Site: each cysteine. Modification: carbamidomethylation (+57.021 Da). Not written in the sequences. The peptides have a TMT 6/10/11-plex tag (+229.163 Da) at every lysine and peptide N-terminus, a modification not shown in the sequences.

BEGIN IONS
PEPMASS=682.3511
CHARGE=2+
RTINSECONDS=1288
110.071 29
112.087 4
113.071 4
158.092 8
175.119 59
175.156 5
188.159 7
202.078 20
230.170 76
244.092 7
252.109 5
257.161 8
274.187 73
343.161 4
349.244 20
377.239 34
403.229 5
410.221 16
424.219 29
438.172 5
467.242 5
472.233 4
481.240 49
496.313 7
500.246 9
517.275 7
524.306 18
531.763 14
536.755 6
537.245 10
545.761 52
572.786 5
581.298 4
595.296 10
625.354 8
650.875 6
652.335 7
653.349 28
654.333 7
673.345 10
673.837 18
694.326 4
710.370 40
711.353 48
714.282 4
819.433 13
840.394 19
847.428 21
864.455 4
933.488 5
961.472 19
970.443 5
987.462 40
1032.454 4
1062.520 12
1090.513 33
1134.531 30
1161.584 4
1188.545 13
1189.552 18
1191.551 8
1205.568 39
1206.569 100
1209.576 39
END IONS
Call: FFEGHNEVR - firm, 99%
Monoisotopic mass: 1362.6883 Da
Intensity explained: 71%
Cleavages seen: 8 of 8
Fragment ions:
230.170	tag ion
274.187	y2
175.119	y1
545.761	b7^2
481.240	b6^2
711.353	y6
987.462	y8
710.370	b4
377.239	b1
1090.513	b7
424.219	b5^2
110.071	imm H
653.349	b3
847.428	b5
349.244	a1
840.394	y7
961.472	b6
524.306	b2
673.837	p-NH3^2
819.433	a5
1062.520	a7
595.296	b8^2
673.345	p-H2O^2
537.245	b7-NH3^2
500.246	y4-NH3
158.092	y1-NH3
625.354	a3
257.161	y2-NH3
496.313	a2
517.275	y4
244.092	int(NE)
654.333	y5
536.755	b7-H2O^2
970.443	y8-NH3
438.172	int(EGHN)
403.229	y3
252.109	int(HN)
694.326	y6-NH3
343.161	int(NEV)
472.233	b6-H2O^2
112.087	imm R-NH3

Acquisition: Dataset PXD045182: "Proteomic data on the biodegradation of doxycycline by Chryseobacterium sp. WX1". The sample was prepared from Chryseobacterium sp. P567. The proteins had been digested by trypsin. Data were collected with HCD fragmentation on Orbitrap Exploris 480.